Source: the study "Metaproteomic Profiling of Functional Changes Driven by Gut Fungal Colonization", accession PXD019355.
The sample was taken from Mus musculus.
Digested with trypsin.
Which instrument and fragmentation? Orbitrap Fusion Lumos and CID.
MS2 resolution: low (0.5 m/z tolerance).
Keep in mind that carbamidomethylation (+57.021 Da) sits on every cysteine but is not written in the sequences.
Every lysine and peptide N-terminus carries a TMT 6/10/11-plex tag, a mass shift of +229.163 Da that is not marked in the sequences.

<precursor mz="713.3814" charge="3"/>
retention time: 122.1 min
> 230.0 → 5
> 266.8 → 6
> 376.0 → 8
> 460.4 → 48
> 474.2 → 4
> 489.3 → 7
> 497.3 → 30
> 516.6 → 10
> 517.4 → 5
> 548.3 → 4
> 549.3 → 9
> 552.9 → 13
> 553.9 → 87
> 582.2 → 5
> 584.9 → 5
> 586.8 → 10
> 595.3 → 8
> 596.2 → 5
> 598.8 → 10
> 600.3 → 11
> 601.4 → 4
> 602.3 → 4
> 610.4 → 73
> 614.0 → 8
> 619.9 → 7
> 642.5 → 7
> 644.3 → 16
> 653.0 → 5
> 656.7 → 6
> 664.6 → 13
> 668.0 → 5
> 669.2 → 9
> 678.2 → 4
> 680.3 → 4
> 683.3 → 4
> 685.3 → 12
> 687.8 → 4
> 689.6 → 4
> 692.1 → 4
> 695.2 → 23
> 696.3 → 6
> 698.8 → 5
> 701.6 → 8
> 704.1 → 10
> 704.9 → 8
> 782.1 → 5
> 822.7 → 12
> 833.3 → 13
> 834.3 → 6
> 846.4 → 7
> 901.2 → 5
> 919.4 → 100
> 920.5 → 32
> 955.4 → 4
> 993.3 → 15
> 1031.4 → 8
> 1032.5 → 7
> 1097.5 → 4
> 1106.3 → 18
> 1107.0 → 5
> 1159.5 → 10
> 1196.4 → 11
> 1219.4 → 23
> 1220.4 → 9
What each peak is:
460.4  y8++
474.2  b2
497.3  b6++
516.6  y9++
553.9  b7++
595.3  y5
610.4  b8++
695.2  y12-H2O++
704.1  y12++
822.7  b12++
833.3  y14++
846.4  b5
919.4  y8
920.5  y8 isotope
955.4  b14++
993.3  b6
1106.3  b7
1219.4  b8
1220.4  b8 isotope
Ranking:
- MIPCDFLIPVQTQHPI: high, 99%
Modified residues: only the fixed ones
Formula: C95[13C]4H157N22[15N]O25S2
Monoisotopic mass: 2137.1267 Da
Explained intensity: 63%
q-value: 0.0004
Neutral mass: 2137.122 Da